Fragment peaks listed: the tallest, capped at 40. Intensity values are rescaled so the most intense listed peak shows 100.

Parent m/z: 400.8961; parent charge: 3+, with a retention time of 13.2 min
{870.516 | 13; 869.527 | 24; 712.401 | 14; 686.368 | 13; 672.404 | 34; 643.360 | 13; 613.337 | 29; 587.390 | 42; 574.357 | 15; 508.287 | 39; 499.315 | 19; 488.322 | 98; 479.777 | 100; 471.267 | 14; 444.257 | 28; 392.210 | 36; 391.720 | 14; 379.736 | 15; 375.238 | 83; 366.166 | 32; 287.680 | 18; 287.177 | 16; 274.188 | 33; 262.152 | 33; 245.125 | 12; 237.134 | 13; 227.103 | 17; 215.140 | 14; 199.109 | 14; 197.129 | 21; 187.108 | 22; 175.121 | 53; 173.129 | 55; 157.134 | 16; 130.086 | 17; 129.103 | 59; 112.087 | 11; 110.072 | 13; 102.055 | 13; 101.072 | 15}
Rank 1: ELAERLQVSR
Match probability: 99%
Runners-up: nothing close
PTMs: none; Formula: C50H89N17O17; Precursor error: +3.5 ppm; Share of listed intensity explained: 28%; Bonds covered: 6 of 9; Protein: GntR bacterial regulatory protein HTH signature (DEACI_2580, A0A8S0WGP5); Taxon: Acididesulfobacillus acetoxydans; Neutral mass: 1199.666 Da; Order taken from the database: E1-L2, R5-L6, Q7-V8
Peaks accounted for:
| m/z | ion |
|---|---|
| 101.072 | Imm-Q |
| 102.055 | a1 |
| 112.087 | Imm-R-NH3 |
| 175.121 | y1 |
| 215.140 | a2 |
| 245.125 | y2-NH3 |
| 262.152 | y2 |
| 379.736 | y6^2 |
| 444.257 | y7^2 |
| 471.267 | y4-H2O |
| 479.777 | y8^2 |
| 712.401 | b6 |
Looks chimeric with: TTKGPQVLLSR, charge 3, m/z 400.58; its peaks: y3 375.238, y4 488.322, y5 587.390, b6 613.337, y8 869.527

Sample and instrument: The sample was taken from Acididesulfobacillus acetoxydans. Experimental condition: strain: DSM 29876; material: cells; medium: anoxic basal medium with glycerol and yeast extract; time: mid-exponential phase; treatment: sulfate as electron acceptor (20 mM sulfate). The protease here was trypsin. Instrument and fragmentation method: Orbitrap Exploris 480, HCD.